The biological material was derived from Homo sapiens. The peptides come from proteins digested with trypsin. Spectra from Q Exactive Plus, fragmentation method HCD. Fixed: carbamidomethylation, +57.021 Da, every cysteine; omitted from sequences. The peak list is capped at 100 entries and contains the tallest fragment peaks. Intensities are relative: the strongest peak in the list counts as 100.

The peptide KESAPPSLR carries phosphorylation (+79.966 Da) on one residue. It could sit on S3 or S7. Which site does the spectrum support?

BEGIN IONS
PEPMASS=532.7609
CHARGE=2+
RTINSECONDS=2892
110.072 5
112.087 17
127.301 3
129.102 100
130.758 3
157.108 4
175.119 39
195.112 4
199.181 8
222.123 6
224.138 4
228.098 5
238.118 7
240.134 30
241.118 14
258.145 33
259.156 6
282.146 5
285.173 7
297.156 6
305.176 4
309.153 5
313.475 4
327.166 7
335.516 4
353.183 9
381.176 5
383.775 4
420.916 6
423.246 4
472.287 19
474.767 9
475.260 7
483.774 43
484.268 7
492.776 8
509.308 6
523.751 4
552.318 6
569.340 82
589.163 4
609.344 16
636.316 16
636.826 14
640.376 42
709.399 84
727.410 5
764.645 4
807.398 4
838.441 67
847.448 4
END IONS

Judged by y4 at 472.287, y5 at 569.340 and y6 at 640.376, the fit is to S3 and not to S7. So it is S3: KES[+79.9663]APPSLR.

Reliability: 99%
Marked peaks: 175.119 (y1 +R), 472.287 (y4 +PSL), 569.340 (y5 +P), 285.173 (y5++), 640.376 (y6 +A), 258.145 (b2 +KE), 157.108 (y1-H2O), 552.318 (y5-NH3), 709.399 (y7-H3PO4), 838.441 (y8-H3PO4), 240.134 (b2-H2O), 241.118 (b2-NH3), 327.166 (b3-H3PO4), 483.774 (precursor-H3PO4++), 523.751 (precursor-H2O++), 195.112 (int(PP)), 282.146 (int(PPS)), 353.183 (int(APPS)), 112.087 (imm R-NH3)